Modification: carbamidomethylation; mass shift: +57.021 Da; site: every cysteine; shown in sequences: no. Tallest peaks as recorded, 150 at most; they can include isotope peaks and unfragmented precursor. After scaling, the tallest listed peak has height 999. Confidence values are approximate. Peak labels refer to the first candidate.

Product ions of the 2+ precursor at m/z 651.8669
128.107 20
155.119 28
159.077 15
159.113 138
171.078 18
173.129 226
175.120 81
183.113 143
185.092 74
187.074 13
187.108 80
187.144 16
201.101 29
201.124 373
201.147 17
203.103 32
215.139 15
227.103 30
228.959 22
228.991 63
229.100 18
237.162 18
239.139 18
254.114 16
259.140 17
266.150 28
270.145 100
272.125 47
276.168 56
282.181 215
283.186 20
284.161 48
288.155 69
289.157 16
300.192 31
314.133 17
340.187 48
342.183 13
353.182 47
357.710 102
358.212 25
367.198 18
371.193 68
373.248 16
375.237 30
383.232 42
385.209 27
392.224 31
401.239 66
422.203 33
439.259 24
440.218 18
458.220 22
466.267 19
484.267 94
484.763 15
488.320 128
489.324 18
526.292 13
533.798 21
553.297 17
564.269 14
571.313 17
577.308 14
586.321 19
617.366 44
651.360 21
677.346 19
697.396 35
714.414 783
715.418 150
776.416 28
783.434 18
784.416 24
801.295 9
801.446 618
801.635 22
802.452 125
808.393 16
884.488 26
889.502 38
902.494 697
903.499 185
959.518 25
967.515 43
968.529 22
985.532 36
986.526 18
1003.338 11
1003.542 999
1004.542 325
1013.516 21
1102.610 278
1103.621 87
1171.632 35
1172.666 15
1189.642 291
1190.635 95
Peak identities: 1003.542 [y9], 714.414 [y6], 902.494 [y8], 801.446 [y7], 201.124 [b2], 1004.542 [y9 13C], 1189.642 [y11], 1102.610 [y10], 173.129 [a2], 282.181 [b3-H2O], 903.499 [y8 13C], 715.418 [y6 13C], 183.113 [b2-H2O], 159.113 [int(SV-CO)], 488.320 [y4], 802.452 [y7 13C], 357.710 [y6(2+)], 270.145 [int(SVT-H2O)], 1190.635 [y11 13C], 1103.621 [y10 13C], 175.120 [y1], 187.108 [int(SV)], 185.092 [int(SP)], 288.155 [int(SVT)], 401.239 [b4], 276.168 [y2], 340.187 [int(PEL)], 617.366 [y5], 383.232 [b4-H2O], 985.532 [y9-H2O], 1171.632 [y11-H2O], 203.103 [int(TT)], 300.192 [b3], 392.224 [y7-H2O(2+)], 375.237 [y3], 227.103 [int(PE)], 884.488 [y8-H2O], 358.212 [y6(2+) 13C], 784.416 [y7-NH3], 439.259 [int(PELV)], 283.186 [b3-H2O 13C], 586.321 [y11-H2O(2+)], 489.324 [y4 13C], 783.434 [y7-H2O], 571.313 [b6-H2O], 314.133 [int(SPE)], 259.140 [y2-NH3], 289.157 [int(SVT) 13C]
Possible sequences:
#1 ISVTTSPELVTR: 99%
Molecular formula: C56H99N15O20
Mass error: +0.1 ppm
Cleavages seen: 11 of 11
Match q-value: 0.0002
Observed mass: 1301.719 Da

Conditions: Experimental condition: organism: Metallosphaera javensis; material: whole cells; treatment: none (host monoculture). The protease used was trypsin. Instrument: Orbitrap Exploris 480, HCD.